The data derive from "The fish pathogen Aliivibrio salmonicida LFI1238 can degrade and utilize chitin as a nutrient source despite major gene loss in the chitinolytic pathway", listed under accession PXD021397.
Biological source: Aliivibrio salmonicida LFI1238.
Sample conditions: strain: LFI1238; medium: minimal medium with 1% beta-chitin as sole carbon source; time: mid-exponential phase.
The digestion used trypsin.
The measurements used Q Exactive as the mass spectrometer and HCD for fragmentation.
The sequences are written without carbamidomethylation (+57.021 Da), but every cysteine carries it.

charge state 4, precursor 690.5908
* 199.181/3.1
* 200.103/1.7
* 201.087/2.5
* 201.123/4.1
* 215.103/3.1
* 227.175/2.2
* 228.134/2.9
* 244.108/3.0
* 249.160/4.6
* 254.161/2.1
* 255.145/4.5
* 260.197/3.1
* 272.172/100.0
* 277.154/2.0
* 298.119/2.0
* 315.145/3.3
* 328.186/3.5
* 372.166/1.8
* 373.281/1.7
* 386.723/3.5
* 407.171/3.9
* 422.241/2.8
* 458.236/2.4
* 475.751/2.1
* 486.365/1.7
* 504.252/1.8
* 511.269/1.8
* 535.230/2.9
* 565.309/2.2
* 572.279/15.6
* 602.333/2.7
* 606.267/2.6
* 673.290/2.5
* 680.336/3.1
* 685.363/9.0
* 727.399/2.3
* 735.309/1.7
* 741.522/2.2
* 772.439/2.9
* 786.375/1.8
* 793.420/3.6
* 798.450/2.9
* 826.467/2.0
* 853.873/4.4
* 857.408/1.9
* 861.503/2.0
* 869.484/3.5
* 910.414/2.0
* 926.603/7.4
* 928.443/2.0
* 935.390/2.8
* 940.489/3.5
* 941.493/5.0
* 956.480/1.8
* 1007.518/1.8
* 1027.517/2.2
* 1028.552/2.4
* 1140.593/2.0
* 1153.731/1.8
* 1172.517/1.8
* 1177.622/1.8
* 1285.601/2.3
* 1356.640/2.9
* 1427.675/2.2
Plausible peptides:
* YGWQAEEAVDTARDNIAALLNADPR (99%)
Mods: none | Elemental formula: C119H183N35O41 | Calculated monoisotopic mass: 2758.3311 Da | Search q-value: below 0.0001 | Organism: Aliivibrio salmonicida | Neutral mass: 2758.334 Da | Stretches of unproven order: Y1-W3, E7-A8, V9-N15, A22-D23, P24-R25
Peak assignments:
| m/z | ion |
|---|---|
| 272.172 | y2 |
| 572.279 | y5 |
| 685.363 | y6 |
| 255.145 | y2-NH3 |
| 853.873 | b15++ |
| 407.171 | b3 |
| 869.484 | y8 |
| 315.145 | WQ internal |
| 215.103 | VD internal |
| 199.181 | LL-CO internal |
| 244.108 | GW internal |
| 535.230 | b4 |
| 228.134 | NI internal |
| 798.450 | y7 |
| 935.390 | b8 |
| 606.267 | b5 |
| 201.087 | AE internal |
| 458.236 | y4 |
| 227.175 | LL internal |
| 254.161 | y2-H2O |
| 910.414 | b16++ |
| 372.166 | GWQ internal |
| 200.103 | QA internal |
| 735.309 | b6 |